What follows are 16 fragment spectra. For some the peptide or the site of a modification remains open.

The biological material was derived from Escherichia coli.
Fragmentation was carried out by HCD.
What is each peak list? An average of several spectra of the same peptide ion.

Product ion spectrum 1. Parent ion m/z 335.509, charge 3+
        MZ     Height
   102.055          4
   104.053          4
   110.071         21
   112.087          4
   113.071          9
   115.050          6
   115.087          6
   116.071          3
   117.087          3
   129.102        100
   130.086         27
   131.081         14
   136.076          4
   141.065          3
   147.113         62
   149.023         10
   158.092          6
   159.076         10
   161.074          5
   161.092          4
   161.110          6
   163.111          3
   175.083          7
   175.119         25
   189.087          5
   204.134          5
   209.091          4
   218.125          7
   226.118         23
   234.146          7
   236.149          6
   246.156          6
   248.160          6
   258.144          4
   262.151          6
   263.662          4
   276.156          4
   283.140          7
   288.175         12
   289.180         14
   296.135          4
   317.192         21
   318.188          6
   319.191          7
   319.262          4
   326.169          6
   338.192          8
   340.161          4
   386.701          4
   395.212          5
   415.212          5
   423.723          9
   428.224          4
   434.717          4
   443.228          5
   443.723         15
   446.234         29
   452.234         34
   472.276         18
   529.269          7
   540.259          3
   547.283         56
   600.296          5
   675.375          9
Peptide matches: {"TGGNKTEAAR": 0.99}
PTMs: none | Calculated mass: 1003.5047 Da | Protein match: Transcriptional regulatory protein ZraR (zraR, P14375)
Interpreted peaks: 175.119 y1, 246.156 y2, 317.192 y3, 446.234 y4, 547.283 y5, 675.375 y6, 338.192 y6++, 395.212 y7++, 423.723 y8++, 452.234 y9++, 159.076 b2, 158.092 y1-NH3, 428.224 y4-H2O, 529.269 y5-H2O, 386.701 y7-NH3++, 415.212 y8-NH3++, 443.228 y9-H2O++, 443.723 y9-NH3++, 141.065 b2-H2O, 131.081 a2, 102.055 E immonium, 112.087 R-NH3 immonium

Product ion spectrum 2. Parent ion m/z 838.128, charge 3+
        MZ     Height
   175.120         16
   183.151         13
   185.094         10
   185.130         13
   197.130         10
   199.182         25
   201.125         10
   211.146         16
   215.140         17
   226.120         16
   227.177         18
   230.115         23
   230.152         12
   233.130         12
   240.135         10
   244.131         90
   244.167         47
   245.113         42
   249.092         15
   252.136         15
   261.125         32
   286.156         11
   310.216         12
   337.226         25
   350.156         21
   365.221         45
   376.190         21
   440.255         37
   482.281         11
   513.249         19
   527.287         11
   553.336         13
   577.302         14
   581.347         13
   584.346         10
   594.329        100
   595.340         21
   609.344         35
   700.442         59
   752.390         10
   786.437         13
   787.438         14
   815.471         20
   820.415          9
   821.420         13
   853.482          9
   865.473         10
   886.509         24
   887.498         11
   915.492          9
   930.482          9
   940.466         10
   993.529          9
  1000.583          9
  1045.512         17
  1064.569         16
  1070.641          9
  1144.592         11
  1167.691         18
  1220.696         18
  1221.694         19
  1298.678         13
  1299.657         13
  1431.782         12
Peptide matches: {"TKLSDQIIKLDLVDAMIQGADPK": 0.90}
PTMs: none | Calculated mass: 2511.3618 Da | Protein match: Dihydroxy-acid dehydratase (ilvD, P05791)
Interpreted peaks: 244.167 y2, 244.131 y5++, 930.482 y9, 1045.512 y10, 1144.592 y11, 230.152 b2, 786.437 b7, 527.287 b5-H2O

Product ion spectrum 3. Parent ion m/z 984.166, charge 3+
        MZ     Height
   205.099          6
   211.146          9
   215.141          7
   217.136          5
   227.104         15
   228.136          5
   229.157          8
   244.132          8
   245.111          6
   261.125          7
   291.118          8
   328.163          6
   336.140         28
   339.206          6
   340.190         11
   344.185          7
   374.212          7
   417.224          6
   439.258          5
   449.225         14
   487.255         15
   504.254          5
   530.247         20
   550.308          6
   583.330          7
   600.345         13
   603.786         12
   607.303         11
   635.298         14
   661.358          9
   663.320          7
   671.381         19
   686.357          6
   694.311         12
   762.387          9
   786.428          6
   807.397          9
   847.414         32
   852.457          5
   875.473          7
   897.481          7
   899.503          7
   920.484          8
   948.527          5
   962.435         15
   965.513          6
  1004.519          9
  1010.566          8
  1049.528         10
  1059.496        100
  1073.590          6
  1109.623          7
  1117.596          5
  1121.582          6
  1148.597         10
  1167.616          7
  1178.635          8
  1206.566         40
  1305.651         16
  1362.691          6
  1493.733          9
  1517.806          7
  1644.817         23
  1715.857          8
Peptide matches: {"TKDQIIEAVAAMSVMDVVELISAMEEK": 0.90}
PTMs: none | Calculated mass: 2949.4749 Da | Protein match: Large ribosomal subunit protein bL12 (rplL, P0A7K2)
Interpreted peaks: 694.311 y6, 807.397 y7, 920.484 y8, 1049.528 y9, 1148.597 y10, 1362.691 y12, 1493.733 y13

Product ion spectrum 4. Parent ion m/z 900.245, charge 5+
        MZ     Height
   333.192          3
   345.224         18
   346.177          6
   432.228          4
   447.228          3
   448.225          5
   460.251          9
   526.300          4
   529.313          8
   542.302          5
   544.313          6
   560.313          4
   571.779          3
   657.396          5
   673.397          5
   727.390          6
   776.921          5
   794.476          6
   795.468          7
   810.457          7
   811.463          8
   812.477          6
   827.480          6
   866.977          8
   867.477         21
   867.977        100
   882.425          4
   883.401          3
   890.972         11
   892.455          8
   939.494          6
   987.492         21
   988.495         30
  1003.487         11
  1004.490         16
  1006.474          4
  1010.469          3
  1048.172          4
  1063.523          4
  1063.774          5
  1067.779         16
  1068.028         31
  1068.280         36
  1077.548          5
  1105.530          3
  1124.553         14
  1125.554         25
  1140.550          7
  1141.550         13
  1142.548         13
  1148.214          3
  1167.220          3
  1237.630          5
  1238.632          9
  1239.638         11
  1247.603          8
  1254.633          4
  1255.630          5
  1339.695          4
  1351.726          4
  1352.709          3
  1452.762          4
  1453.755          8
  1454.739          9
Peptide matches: {"TQPGGYADNHPELEQFSPHDDRRPEAVAAALTAQGLQPVWK": 0.60}
Interpreted peaks: 333.192 y2, 529.313 y4, 657.396 y5, 827.480 y7, 727.390 y14++, 776.921 y15++, 812.477 y16++, 1077.548 y29+++, 883.401 b23+++, 810.457 y7-NH3, 867.977 y17-H2O++

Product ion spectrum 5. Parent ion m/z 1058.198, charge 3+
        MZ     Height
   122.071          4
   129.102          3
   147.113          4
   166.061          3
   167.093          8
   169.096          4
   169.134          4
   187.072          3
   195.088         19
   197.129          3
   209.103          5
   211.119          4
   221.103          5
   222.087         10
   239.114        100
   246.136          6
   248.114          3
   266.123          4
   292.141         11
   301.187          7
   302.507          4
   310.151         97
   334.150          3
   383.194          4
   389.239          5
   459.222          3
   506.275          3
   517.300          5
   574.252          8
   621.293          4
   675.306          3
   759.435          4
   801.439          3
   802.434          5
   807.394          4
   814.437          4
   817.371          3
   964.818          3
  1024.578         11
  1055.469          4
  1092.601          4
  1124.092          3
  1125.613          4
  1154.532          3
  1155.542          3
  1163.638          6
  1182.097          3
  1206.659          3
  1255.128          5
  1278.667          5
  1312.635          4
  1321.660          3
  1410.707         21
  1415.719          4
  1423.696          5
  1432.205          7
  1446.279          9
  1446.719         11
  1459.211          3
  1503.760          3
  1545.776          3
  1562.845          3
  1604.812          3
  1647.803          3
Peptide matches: {"THAPVDFDTAVASTITSHDAGYIN[Deamidated]KALEKV": 0.90}
PTMs: deamidation on N24 | Calculated mass: 3171.5724 Da
Interpreted peaks: 1206.659 y11, 1321.660 y12, 1545.776 y14, 1432.205 y27++, 239.114 b2, 310.151 b3, 506.275 b5, 621.293 b6, 1055.469 b10, 1154.532 b11, 1312.635 b13, 1423.696 y27-NH3++, 1459.211 y28-NH3++, 221.103 b2-H2O, 292.141 b3-H2O, 211.119 a2, 169.096 AP internal, 169.134 PV-CO internal, 187.072 DA internal, 197.129 PV internal, 209.103 HA internal, 383.194 APVD internal, 459.222 PVDF internal, 574.252 PVDFD internal, 1155.542 b11 13C

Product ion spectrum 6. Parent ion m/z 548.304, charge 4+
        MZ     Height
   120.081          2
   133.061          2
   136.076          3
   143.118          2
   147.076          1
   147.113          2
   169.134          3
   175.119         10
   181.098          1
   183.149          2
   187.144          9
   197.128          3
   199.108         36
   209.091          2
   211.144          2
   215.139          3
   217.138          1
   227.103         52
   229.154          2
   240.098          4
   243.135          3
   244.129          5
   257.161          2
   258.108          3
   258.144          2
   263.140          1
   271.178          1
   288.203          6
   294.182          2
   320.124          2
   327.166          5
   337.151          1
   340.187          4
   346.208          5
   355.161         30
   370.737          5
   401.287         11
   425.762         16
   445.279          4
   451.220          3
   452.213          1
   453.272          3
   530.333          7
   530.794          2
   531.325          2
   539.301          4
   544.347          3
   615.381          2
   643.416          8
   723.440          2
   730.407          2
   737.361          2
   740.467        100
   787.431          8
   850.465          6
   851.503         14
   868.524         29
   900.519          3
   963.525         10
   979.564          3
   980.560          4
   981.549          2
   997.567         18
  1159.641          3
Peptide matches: {"TLAGADHAIIPVMLGDAVVAQK": 0.90}
PTMs: none | Calculated mass: 2189.1878 Da | Protein match: 2-amino-3-ketobutyrate coenzyme A ligase (kbl, P0AB77)
Interpreted peaks: 147.113 y1, 346.208 y3, 445.279 y4, 544.347 y5, 615.381 y6, 730.407 y7, 787.431 y8, 900.519 y9, 215.139 b2, 737.361 b8, 963.525 b10, 530.794 b11++, 1159.641 b12, 257.161 y2-H2O, 258.144 y2-NH3, 197.128 b2-H2O, 187.144 a2

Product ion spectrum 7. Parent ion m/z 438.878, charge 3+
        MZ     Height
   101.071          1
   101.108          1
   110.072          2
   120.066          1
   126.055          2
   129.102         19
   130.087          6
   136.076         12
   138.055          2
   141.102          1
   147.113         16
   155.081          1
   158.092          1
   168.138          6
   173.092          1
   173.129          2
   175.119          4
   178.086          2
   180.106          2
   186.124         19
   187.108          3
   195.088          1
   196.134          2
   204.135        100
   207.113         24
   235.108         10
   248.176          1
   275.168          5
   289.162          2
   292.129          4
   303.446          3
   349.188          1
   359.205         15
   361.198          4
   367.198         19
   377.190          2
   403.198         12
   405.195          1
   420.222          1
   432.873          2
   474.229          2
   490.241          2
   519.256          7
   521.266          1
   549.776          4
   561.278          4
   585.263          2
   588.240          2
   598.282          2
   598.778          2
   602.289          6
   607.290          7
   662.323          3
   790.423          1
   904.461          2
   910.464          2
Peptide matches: {"TN[Deamidated]GHNKTAEWR": 0.90}
PTMs: deamidation on N2 | Calculated mass: 1313.6113 Da
Interpreted peaks: 175.119 y1, 361.198 y2, 490.241 y3, 561.278 y4, 662.323 y5, 790.423 y6, 904.461 y7, 521.266 y8++, 549.776 y9++, 607.290 y10++, 405.195 y10+++, 158.092 y1-NH3, 598.282 y10-H2O++, 598.778 y10-NH3++, 432.873 precursor-H2O+++, 101.108 K immonium, 110.072 H immonium

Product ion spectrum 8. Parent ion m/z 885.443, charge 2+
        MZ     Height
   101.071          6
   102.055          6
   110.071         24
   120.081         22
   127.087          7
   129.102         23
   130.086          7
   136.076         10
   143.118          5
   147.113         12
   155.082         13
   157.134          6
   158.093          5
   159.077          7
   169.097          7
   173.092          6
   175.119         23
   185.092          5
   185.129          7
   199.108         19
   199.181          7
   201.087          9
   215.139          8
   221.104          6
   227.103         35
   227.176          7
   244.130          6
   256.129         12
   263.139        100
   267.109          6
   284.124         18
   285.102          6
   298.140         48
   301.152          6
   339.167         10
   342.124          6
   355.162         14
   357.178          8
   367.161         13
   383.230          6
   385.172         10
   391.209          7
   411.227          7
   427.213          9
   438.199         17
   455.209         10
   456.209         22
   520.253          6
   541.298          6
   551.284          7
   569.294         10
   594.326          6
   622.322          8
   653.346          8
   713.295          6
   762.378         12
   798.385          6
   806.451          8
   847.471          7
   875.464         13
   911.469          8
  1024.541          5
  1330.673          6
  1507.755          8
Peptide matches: {"TGPEAILELEHM[Oxidation]GLPF": 0.90}
PTMs: oxidation on M12 | Calculated mass: 1768.8706 Da | Protein match: Succinate dehydrogenase flavoprotein subunit (sdhA, P0AC41)
Interpreted peaks: 263.139 y2, 159.077 b2, 256.129 b3, 385.172 b4, 456.209 b5, 569.294 b6, 1507.755 b14, 653.346 y6-CH4SO, 367.161 b4-H2O, 438.199 b5-H2O, 551.284 b6-H2O, 1330.673 b13-CH4SO, 357.178 a4, 541.298 a6, 284.124 GPE internal, 298.140 PEA internal, 342.124 HM[Oxidation]G internal, 355.162 GPEA internal, 411.227 PEAI internal, 455.209 HM[Oxidation]GL internal, 102.055 E immonium, 110.071 H immonium, 120.081 F immonium

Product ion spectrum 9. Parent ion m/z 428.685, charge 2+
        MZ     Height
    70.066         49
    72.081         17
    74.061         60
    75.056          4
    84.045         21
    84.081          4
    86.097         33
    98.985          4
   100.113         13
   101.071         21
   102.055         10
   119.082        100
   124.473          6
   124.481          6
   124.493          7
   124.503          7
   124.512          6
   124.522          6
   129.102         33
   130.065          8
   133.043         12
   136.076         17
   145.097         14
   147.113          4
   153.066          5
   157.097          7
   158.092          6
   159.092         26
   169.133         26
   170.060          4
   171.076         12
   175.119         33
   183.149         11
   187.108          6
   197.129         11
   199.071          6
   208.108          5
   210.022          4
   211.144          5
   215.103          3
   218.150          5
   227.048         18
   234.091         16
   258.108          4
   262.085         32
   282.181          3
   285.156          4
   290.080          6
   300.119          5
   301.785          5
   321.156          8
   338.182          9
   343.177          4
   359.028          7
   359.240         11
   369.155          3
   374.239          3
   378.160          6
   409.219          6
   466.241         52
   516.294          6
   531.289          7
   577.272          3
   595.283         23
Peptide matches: {"TC[Carbamidomethyl]EGAYR": 0.99}
PTMs: carbamidomethylation on C2 | Calculated mass: 855.3545 Da | Protein match: Anthranilate synthase component 1 (trpE, P00895)
Interpreted peaks: 175.119 y1, 338.182 y2, 409.219 y3, 466.241 y4, 595.283 y5, 378.160 y6++, 262.085 b2, 158.092 y1-NH3, 321.156 y2-NH3, 577.272 y5-H2O, 369.155 y6-H2O++, 74.061 a1, 234.091 a2, 258.108 EGA internal, 84.045 E-H2O immonium, 102.055 E immonium, 133.043 C(cam) immonium, 136.076 Y immonium

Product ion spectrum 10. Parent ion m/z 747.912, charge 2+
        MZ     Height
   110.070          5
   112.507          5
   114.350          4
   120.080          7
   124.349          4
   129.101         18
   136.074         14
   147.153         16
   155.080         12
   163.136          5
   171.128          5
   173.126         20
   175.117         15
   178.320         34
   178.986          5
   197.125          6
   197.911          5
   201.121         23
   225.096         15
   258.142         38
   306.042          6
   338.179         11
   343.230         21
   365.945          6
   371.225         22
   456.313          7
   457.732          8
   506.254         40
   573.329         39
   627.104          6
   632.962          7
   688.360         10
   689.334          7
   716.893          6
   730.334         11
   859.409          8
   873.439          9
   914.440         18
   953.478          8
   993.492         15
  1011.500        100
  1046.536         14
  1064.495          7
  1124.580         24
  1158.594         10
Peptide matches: {"TVGILPPEN[Deamidated]GVIER": 0.99}
PTMs: deamidation on N9 | Calculated mass: 1493.8090 Da | Protein match: Multifunctional conjugation protein TraI (traI, P14565)
Interpreted peaks: 175.117 y1, 573.329 y5, 688.360 y6, 914.440 y8, 457.732 y8++, 1011.500 y9, 506.254 y9++, 1124.580 y10, 201.121 b2, 258.142 b3, 371.225 b4, 993.492 y9-H2O, 173.126 a2, 343.230 a4

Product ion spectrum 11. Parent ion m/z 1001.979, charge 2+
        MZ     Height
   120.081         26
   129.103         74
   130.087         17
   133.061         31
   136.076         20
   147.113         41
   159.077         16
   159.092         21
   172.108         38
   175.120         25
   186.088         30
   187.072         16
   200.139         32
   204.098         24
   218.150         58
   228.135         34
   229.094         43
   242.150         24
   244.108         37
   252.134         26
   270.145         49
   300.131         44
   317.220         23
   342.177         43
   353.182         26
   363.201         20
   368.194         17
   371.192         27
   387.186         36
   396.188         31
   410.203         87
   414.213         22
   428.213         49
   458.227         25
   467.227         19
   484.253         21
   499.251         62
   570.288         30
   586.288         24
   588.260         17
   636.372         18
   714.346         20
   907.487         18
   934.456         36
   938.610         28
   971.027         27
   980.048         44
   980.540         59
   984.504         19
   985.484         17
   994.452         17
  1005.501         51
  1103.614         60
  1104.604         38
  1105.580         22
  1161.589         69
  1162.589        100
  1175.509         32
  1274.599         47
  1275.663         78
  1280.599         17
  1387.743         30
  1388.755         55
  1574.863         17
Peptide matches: {"TGLDAQQTNMDVIANNLAN": 0.90}
PTMs: none | Calculated mass: 2001.9426 Da | Protein match: Flagellar basal-body rod protein FlgG (flgG, P0ABX5)
Interpreted peaks: 133.061 y1, 204.098 y2, 159.077 b2, 387.186 b4, 458.227 b5, 586.288 b6, 714.346 b7, 1175.509 b11, 186.088 y2-H2O, 187.072 y2-NH3

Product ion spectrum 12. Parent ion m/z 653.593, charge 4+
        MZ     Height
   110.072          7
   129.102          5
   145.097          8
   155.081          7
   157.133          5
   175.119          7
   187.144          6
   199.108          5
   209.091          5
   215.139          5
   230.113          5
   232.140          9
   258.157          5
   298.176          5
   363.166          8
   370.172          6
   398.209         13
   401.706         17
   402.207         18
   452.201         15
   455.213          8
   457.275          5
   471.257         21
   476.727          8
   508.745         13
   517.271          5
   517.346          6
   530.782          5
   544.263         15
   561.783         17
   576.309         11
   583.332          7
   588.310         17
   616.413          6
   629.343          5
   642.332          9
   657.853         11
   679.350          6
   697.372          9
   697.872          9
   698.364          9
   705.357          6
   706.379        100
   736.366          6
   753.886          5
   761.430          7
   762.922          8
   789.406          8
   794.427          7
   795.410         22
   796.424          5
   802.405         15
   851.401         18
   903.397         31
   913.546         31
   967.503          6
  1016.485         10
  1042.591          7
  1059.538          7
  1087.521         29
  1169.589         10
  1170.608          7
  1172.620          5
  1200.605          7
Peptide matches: {"TRPC[Carbamidomethyl]TTADLALPGSQEPAEVTLRK": 0.99}
PTMs: carbamidomethylation on C4 | Calculated mass: 2610.3435 Da | Protein match: Anaerobic glycerol-3-phosphate dehydrogenase subunit A (glpA, P0A9C0)
Interpreted peaks: 517.346 y4, 616.413 y5, 913.546 y8, 457.275 y8++, 1042.591 y9, 629.343 y11++, 657.853 y12++, 706.379 y13++, 471.257 y13+++, 762.922 y14++, 258.157 b2, 903.397 b8, 452.201 b8++, 1016.485 b9, 508.745 b9++, 1087.521 b10, 544.263 b10++, 1200.605 b11, 129.102 y1-H2O, 697.372 y13-H2O++, 697.872 y13-NH3++, 1059.538 a10, 1172.620 a11, 155.081 PG internal, 187.144 TL-CO internal, 215.139 TL internal, 370.172 PGSQ internal, 698.364 y13-NH3++ 13C

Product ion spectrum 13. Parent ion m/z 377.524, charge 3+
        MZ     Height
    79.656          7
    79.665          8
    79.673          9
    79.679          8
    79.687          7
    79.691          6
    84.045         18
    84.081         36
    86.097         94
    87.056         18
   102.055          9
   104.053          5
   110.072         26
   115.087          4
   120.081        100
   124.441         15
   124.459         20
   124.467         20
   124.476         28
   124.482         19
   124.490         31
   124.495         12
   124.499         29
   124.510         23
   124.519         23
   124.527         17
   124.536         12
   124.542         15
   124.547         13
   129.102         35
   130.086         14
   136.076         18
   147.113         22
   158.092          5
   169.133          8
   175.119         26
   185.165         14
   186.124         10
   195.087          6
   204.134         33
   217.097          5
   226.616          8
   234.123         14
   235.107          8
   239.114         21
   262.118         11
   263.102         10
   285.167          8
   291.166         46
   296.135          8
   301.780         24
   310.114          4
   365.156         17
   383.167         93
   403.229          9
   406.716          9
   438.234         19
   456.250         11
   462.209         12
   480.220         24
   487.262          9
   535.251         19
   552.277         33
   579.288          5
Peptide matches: {"THGSPVNFSGK": 0.99}
PTMs: none | Calculated mass: 1129.5516 Da | Protein match: Serine hydroxymethyltransferase (glyA, P0A825)
Interpreted peaks: 147.113 y1, 204.134 y2, 291.166 y3, 438.234 y4, 552.277 y5, 239.114 b2, 296.135 b3, 383.167 b4, 480.220 b5, 579.288 b6, 129.102 y1-H2O, 130.086 y1-NH3, 186.124 y2-H2O, 535.251 y5-NH3, 365.156 b4-H2O, 462.209 b5-H2O, 84.081 K-NH3 immonium, 87.056 N immonium, 110.072 H immonium, 120.081 F immonium

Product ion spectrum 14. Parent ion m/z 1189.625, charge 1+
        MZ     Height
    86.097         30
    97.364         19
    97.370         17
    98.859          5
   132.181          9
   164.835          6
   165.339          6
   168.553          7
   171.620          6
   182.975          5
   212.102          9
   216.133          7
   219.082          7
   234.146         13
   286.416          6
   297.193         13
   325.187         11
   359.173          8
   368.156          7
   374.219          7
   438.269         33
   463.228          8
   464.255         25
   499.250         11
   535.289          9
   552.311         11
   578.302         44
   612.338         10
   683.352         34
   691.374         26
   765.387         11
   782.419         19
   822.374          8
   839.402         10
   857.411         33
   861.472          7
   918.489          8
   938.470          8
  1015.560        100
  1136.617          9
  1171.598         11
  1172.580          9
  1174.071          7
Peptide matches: {"SSPGGLLNMVSK": 0.99}
PTMs: none | Calculated mass: 1188.6173 Da | Protein match: Ferrichrome outer membrane transporter/phage receptor (fhuA, P06971)
Interpreted peaks: 234.146 y2, 464.255 y4, 578.302 y5, 691.374 y6, 861.472 y8, 918.489 y9, 1015.560 y10, 499.250 b6, 612.338 b7, 857.411 b9, 216.133 y2-H2O, 839.402 b9-H2O, 938.470 b10-H2O, 1171.598 precursor-H2O, 1172.580 precursor-NH3, 212.102 PGG internal, 325.187 PGGL internal, 359.173 LNM internal, 438.269 PGGLL internal, 552.311 PGGLLN internal, 86.097 L/I immonium

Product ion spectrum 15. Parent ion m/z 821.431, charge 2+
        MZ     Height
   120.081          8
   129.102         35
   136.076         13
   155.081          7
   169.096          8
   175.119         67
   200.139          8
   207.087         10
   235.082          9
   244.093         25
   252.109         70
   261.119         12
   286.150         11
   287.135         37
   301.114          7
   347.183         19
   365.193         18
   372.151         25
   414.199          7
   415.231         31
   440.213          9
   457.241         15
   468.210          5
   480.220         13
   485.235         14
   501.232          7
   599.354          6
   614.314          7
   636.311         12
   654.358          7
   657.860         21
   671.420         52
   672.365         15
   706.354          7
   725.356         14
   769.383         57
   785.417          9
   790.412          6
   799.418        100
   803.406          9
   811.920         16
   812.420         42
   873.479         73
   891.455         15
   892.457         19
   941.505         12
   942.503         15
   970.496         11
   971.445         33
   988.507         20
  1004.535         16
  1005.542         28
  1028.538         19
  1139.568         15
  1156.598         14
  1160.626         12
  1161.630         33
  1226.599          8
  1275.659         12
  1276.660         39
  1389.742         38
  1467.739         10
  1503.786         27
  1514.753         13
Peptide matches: {"TPEGLRN[Deamidated]SDALALQR": 0.90}
PTMs: deamidation on N7 | Calculated mass: 1640.8482 Da | Protein match: ATP-dependent dethiobiotin synthetase BioD 1 (bioD1, P13000)
Interpreted peaks: 175.119 y1, 671.420 y6, 873.479 y8, 988.507 y9, 657.860 y12++, 654.358 b6, 769.383 b7, 971.445 b9, 1226.599 b12, 1467.739 b14, 286.150 y2-NH3, 970.496 y9-H2O, 812.420 precursor-H2O++

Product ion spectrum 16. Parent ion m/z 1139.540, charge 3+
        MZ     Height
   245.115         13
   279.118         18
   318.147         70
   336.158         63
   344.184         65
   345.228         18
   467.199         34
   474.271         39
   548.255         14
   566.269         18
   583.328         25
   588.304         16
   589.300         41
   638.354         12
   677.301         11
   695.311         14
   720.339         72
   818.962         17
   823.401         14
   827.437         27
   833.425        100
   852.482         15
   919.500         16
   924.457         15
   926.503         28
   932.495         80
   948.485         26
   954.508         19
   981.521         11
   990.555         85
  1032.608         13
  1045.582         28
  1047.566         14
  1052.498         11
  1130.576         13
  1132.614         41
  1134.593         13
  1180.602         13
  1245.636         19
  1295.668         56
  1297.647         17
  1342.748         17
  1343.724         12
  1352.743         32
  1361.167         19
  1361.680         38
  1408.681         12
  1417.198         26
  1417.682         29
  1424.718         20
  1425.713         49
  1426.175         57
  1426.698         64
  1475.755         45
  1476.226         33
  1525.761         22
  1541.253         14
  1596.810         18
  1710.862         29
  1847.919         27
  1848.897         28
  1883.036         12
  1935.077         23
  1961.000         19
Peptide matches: {"STFMVEMTETAN[Deamidated]ILHNATEYSLVLMDEIGR": 0.98}
PTMs: deamidation on N12 | Calculated mass: 3415.5986 Da | Protein match: DNA mismatch repair protein MutS (mutS, P23909)
Interpreted peaks: 345.228 y3, 474.271 y4, 589.300 y5, 720.339 y6, 833.425 y7, 932.495 y8, 1045.582 y9, 1132.614 y10, 1295.668 y11, 1424.718 y12, 1525.761 y13, 1596.810 y14, 1710.862 y15, 1847.919 y16, 924.457 y16++, 1961.000 y17, 1130.576 y20++, 1245.636 y22++, 1361.680 y24++, 1426.175 y25++, 1541.253 y27++, 336.158 b3, 467.199 b4, 566.269 b5, 695.311 b6, 1417.198 y25-H2O++, 1417.682 y25-NH3++, 318.147 b3-H2O, 548.255 b5-H2O, 677.301 b6-H2O, 279.118 FM internal, 1426.698 y25++ 13C, 1848.897 y16 13C